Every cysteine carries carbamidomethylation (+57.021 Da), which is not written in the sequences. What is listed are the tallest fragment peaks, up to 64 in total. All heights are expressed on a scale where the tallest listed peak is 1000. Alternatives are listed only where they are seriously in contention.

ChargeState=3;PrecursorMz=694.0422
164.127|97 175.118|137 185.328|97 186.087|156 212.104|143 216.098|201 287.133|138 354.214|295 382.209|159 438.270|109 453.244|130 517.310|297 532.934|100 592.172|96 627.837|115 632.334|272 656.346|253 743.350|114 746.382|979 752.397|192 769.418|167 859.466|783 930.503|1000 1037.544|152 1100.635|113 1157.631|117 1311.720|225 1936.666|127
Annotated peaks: 175.118: y1 | 517.310: y5 | 632.334: y6 | 746.382: y7 | 859.466: y8 | 930.503: y9 | 1157.631: y12 | 627.837: y13++ | 1311.720: y14 | 216.098: b2 | 287.133: b3 | 656.346: b7 | 769.418: b8 | 1037.544: b12 | 752.397: b8-NH3 | 186.087: internal NA | 212.104: internal GPG
Match: TNAAGQLIGPGGIAINDAGLTR
Probability correct: 0.99
Modifications: none
Chemical formula: C88H150N28O30
Bond coverage: 13 of 21
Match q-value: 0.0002
Neutral mass: 2079.105 Da
Residues whose order the peaks leave open: T1-N2, A4-L7, A18-T21

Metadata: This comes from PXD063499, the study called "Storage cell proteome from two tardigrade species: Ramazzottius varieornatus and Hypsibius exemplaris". The study's record names Ramazzottius varieornatus and Hypsibius exemplaris. The sample: material: storage cells; treatment: starved 48 h. Digestion protease: trypsin. Tandem mass spectra were obtained on Orbitrap Exploris 480 by means of HCD fragmentation.